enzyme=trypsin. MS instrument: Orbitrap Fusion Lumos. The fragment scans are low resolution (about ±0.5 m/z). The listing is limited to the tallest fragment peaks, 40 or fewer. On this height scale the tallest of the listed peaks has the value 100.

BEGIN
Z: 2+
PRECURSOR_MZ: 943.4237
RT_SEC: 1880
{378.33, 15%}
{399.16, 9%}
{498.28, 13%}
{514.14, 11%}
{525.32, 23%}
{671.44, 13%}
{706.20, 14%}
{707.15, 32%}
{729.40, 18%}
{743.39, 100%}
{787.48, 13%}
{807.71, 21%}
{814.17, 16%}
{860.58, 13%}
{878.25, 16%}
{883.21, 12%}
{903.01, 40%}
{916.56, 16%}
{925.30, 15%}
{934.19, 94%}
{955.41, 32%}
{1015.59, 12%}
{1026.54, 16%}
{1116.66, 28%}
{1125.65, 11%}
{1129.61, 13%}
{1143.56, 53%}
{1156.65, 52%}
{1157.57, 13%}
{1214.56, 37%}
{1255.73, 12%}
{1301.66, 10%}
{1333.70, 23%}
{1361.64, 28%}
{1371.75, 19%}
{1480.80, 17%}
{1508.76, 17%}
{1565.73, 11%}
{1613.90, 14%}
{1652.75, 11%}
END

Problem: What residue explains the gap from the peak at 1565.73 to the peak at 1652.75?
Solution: The difference is 87.02, which corresponds to serine (S), residue mass 87.03.

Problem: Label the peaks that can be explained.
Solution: 378.33 -> y4, 525.32 -> y5, 729.40 -> y7, 743.39 -> b6, 860.58 -> y8, 934.19 -> prec-H2O^2, 955.41 -> b8, 1026.54 -> b9, 1125.65 -> y11-H2O, 1143.56 -> y11, 1157.57 -> b10, 1214.56 -> b11, 1361.64 -> b12, 1508.76 -> b13, 1565.73 -> b14, 1652.75 -> b15

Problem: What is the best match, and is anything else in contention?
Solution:
1. IRDENDPDAMGFFGSSK [99%]

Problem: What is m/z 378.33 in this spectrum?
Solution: What appears at m/z 378.33 is y4, namely the last 4 residues (GSSK), charge 1+.

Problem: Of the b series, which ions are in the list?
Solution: b6, b8, b9, b10, b11, b12, b13, b14 and b15.

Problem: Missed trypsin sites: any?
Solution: n = 1; after R2.